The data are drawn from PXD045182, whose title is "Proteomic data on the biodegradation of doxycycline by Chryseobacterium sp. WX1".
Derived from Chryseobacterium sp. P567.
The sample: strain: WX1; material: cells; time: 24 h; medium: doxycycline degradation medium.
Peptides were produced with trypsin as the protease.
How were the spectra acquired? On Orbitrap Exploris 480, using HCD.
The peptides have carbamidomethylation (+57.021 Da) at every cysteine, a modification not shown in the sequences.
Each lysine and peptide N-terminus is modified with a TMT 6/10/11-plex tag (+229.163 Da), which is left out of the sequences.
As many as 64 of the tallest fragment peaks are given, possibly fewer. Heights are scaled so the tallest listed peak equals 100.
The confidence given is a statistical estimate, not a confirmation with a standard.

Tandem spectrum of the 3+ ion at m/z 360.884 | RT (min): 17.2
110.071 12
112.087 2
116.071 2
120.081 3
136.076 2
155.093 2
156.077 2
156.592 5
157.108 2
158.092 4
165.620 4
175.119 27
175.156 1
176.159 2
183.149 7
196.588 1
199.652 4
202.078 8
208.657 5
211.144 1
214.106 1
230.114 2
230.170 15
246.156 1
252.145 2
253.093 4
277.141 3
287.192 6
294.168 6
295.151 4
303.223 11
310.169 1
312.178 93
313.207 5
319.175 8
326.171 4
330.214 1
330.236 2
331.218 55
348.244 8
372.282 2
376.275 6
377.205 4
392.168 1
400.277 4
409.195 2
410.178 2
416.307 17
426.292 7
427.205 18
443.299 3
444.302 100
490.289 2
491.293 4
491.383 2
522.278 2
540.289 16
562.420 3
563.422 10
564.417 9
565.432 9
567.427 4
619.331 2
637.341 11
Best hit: TIPLDHR
How sure: firm
Modified residues: only the fixed ones | Molecular formula: C45[13C]4H82N13[15N]O13 | Calculated monoisotopic mass: 1079.6290 Da | Intensity explained: 77% | Bond coverage: 6 of 6 | Precursor neutral mass: 1079.630 Da | Specificity: one end was not made by the enzyme | Residues the ladder does not order: none
Assignments:
ion	m/z
y1	175.119
y2	312.178
y2²⁺	156.592
y3	427.205
y3²⁺	214.106
y4	540.289
y5	637.341
y5²⁺	319.175
b1	331.218
b2	444.302
y1-H2O	157.108
y1-NH3	158.092
y2-H2O	294.168
y2-NH3	295.151
y3-H2O	409.195
y3-NH3	410.178
y4-H2O	522.278
y5-H2O	619.331
y5-H2O²⁺	310.169
b2-H2O	426.292
a1	303.223
a2	416.307
IP-CO internal	183.149
IP internal	211.144
DH internal	253.093
PLD internal	326.171
imm H	110.071
imm R-NH3	112.087
intact tag	230.170